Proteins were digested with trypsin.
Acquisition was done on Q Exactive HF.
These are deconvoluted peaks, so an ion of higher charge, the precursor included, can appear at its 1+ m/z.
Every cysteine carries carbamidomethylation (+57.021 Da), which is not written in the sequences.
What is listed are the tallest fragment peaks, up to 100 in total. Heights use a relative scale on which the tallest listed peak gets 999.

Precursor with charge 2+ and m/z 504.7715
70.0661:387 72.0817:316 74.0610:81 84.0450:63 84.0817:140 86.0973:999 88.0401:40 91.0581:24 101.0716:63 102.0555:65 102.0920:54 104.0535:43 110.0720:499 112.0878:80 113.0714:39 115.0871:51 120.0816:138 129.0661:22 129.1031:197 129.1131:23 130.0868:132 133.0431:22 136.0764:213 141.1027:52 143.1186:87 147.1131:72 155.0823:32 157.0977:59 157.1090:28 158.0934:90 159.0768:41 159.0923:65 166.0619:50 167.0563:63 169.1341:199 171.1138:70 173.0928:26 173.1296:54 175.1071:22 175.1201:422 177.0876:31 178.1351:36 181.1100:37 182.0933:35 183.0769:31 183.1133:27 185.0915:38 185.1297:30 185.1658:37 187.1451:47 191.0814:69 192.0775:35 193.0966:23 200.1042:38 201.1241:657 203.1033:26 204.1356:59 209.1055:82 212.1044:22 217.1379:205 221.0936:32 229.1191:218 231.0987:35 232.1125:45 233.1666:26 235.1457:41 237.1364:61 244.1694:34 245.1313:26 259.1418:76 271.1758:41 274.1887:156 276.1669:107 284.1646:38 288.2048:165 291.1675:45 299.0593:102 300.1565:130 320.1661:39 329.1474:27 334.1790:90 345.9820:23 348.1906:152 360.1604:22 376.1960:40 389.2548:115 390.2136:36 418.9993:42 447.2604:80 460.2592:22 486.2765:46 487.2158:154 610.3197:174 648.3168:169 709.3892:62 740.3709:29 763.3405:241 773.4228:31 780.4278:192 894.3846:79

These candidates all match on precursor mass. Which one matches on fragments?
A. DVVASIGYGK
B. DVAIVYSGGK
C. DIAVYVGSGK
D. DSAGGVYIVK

Which one? C, DIAVYVGSGK. b and y ion matches: 4 for A, 5 for B, 10 for C and 3 for D.

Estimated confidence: confident, 99%
Peaks accounted for: imm(L/I) at 86.0973 | a2 at 201.1241 | imm(V) at 72.0817 | b2 at 229.1191 | imm(Y) at 136.0764 | y1-H2O at 129.1031 | y8 at 780.4278 | y6 at 610.3197 | y4 at 348.1906 | imm(K-NH3) at 84.0817 | y1-NH3 at 130.0868 | b3 at 300.1565 | int. AVY at 334.1790 | y5 at 447.2604 | y1 at 147.1131 | y7 at 709.3892 | y2 at 204.1356 | y3 at 291.1675 | a1 at 88.0401